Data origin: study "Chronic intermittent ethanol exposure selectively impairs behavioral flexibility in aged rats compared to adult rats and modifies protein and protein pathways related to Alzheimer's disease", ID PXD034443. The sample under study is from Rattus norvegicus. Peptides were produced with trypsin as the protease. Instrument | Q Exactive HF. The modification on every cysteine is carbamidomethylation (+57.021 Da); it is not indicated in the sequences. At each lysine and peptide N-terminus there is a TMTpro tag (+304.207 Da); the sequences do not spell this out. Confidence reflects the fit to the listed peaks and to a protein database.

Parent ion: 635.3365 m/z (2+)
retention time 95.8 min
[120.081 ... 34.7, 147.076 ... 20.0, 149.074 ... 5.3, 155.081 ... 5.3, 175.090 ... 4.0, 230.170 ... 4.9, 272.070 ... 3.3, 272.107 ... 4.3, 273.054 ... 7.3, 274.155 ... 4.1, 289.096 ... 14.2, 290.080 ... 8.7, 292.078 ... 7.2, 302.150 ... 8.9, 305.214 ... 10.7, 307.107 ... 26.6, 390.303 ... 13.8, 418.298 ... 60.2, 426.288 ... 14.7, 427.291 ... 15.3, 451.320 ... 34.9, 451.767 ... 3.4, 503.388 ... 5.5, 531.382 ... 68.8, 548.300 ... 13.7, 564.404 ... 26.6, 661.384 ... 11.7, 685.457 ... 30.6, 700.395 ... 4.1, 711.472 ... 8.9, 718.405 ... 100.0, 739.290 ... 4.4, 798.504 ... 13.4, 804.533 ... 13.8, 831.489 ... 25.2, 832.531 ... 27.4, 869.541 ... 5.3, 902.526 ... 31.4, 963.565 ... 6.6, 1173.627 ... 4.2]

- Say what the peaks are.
  imm. F at 120.081, y1 at 147.076, internal PG at 155.081, y2-H2O at 289.096, y2-NH3 at 290.080, internal MC at 292.078, internal PGF at 302.150, whole tag at 305.214, y2 at 307.107, a1 at 390.303, b1 at 418.298, a2 at 503.388, b2 at 531.382, b4 at 685.457, y6 at 739.290, a5 at 804.533, b5 at 832.531, b6 at 963.565

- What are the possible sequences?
  IIPGFMCQ
Assignment confidence: near certain